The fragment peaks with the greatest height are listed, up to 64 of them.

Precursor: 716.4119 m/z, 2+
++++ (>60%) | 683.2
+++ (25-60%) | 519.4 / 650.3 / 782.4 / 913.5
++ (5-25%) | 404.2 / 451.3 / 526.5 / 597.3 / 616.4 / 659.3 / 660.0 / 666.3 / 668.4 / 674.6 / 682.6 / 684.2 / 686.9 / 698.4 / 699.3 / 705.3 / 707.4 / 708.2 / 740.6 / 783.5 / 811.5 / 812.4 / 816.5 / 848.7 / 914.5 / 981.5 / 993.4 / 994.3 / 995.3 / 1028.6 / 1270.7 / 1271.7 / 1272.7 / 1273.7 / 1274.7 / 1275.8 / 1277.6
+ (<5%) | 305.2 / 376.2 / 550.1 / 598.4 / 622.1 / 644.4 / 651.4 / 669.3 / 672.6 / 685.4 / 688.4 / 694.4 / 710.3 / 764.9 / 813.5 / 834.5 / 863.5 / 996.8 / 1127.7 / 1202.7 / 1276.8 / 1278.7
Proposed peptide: [TMTpro]-VDMPSFK[TMTpro] 99%
Mods: a TMTpro tag on the N-terminus and a TMTpro tag on K7
Chemical formula: C53[13C]14H108N10[15N]4O17S
Calculated mass: 1430.8089 Da
Error: +0.3 ppm
Bonds covered: 5 of 6
Residues whose order the peaks leave open: P4-S5
Peak labels:
451.3 → y1
598.4 → y2
782.4 → y4
913.5 → y5
1028.6 → y6
404.2 → b1
519.4 → b2
650.3 → b3
834.5 → b5
981.5 → b6
668.4 → y3-17
816.5 → b5-18
707.4 → p-18^2+
651.4 → b3 isotope
669.3 → y3-17 isotope
783.5 → y4 isotope
914.5 → y5 isotope

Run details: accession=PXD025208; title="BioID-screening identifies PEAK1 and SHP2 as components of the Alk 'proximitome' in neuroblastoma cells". In terms of species, the sample is from Homo sapiens. Sample details: strain: neuroblastoma cell line expressing inducible ALK-BirA*; material: cells; extract: streptavidin pull-down of biotinylated proteins. The digest was prepared with trypsin. Setup: Orbitrap Fusion Lumos, CID. Fragments were measured at unit resolution, so match them within 0.5 m/z.